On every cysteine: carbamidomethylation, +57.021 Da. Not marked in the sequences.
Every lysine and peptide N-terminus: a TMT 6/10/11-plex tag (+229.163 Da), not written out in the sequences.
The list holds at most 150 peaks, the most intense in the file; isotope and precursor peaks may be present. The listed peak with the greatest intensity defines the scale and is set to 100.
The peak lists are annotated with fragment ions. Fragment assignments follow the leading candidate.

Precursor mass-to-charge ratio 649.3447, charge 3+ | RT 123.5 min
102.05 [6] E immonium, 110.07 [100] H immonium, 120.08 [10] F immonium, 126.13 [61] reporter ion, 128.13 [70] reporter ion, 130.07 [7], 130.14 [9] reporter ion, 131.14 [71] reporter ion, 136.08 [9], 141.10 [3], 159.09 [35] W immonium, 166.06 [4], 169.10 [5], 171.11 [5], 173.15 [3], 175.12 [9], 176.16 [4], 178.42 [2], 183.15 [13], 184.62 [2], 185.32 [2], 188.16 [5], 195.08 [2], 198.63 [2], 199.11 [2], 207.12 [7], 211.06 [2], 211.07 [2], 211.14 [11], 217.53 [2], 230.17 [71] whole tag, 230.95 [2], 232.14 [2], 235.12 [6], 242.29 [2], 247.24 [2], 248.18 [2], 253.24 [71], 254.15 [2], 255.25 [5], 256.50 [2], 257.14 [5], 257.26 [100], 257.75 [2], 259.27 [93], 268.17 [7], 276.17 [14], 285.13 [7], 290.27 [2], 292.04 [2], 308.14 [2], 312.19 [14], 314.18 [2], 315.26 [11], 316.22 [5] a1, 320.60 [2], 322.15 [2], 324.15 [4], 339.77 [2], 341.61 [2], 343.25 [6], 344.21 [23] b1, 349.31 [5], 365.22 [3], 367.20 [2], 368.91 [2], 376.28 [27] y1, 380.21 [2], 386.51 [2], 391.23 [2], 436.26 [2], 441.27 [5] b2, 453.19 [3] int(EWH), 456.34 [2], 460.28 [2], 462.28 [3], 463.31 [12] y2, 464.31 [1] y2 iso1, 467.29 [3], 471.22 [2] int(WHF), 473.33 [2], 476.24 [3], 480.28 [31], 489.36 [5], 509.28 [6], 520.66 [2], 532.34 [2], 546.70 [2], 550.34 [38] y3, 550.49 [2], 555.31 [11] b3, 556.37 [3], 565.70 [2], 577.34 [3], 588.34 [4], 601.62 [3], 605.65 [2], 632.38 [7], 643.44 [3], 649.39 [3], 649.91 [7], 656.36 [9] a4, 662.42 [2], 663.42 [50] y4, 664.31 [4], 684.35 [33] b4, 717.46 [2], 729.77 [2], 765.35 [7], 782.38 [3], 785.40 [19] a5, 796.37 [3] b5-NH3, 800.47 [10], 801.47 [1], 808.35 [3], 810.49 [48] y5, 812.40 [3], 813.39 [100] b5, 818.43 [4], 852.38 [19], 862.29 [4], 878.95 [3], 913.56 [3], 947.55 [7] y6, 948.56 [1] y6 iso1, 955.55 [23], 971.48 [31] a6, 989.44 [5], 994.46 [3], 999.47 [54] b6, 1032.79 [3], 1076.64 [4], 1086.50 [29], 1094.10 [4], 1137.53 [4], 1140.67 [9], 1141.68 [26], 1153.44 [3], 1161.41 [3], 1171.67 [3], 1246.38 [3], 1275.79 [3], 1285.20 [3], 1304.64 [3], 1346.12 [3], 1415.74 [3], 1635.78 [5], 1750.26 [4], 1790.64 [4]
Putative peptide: NPNEEWHFLSSK 0.99
Mass error: +1.2 ppm; Share of listed intensity explained: 53%; Backbone bonds with an ion: 11 of 11; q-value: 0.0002; From protein: GDP-L-fucose synthase (MGAL_10B027456, A0A8B6CCQ1); Species: Mytilus galloprovincialis; Precursor neutral mass: 1945.012 Da

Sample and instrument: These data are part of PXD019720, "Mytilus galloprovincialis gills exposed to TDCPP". Biological source: Mytilus galloprovincialis. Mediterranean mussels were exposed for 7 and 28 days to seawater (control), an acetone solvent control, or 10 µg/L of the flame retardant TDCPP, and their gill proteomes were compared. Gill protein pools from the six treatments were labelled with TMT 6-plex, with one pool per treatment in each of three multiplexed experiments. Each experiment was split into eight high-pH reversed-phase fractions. The sample: run type: fraction series; material: gills; mixed conditions: control, solvent control (acetone) and TDCPP 10 µg/L at 7 and 28 days; extract: high pH reversed-phase peptide fraction; fraction: fraction 7. Protease for the digest: trypsin. Recorded on LTQ Orbitrap Elite.